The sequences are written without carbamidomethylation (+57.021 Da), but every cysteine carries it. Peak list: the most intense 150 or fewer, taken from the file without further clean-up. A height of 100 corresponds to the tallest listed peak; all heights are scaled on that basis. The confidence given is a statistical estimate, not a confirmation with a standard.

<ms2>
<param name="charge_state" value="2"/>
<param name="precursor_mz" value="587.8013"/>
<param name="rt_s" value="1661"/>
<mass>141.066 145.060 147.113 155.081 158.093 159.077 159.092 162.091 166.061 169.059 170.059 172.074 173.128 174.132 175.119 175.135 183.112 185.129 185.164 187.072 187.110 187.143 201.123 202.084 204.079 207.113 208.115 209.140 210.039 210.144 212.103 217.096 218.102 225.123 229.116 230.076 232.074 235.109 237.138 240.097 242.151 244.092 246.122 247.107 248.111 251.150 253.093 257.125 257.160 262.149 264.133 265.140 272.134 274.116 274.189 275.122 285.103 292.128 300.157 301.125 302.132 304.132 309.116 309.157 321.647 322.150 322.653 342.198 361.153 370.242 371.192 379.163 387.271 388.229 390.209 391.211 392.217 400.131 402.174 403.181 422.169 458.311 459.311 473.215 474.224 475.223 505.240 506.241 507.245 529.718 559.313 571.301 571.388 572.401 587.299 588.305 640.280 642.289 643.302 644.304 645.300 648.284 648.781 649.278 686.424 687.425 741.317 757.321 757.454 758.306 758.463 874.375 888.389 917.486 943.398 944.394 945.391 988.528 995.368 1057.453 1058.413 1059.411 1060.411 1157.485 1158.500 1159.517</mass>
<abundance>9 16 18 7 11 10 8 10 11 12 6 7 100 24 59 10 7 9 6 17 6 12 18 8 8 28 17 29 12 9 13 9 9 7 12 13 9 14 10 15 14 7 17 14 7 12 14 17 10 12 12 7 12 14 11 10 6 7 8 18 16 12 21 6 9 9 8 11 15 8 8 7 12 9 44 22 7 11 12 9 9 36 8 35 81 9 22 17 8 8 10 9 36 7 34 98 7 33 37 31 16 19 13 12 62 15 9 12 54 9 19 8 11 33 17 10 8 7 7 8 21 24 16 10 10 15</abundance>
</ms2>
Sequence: EGACADIALVR (prob. 0.99)
Modifications: only the fixed ones
Error: +5.8 ppm
Intensity explained: 22%
Protein's organism: Homo sapiens
Stretches of unproven order: E1-G2
Fragment ions:
- 158.093: y1-17
- 159.077: a2
- 169.059: b2-18
- 175.119: y1
- 187.072: b2
- 240.097: b3-18
- 257.160: y2-17
- 274.189: y2
- 300.157: internal ADI
- 370.242: y3-17
- 371.192: internal ADIA
- 387.271: y3
- 400.131: b4-18
- 458.311: y4
- 459.311: y4 M+1
- 571.388: y5
- 686.424: y6
- 687.425: y6 M+1
- 757.454: y7
- 758.463: y7 M+1
- 917.486: y8
- 988.528: y9

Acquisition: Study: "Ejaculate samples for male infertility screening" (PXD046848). Source species: Homo sapiens. The study compares the proteome of whole ejaculate with the proteomes of seminal plasma and spermatozoa separated from the same ejaculate. The aim is to judge whether ejaculate can serve as a simple specimen for protein markers of male fertility. Semen came from three healthy normozoospermic fertile donors; each fraction was measured by label-free shotgun proteomics with technical replicate injections. Sample details: material: whole ejaculate; clinical group: healthy normozoospermic fertile. The protease used was trypsin. Mass spectrometer: Q Exactive HF.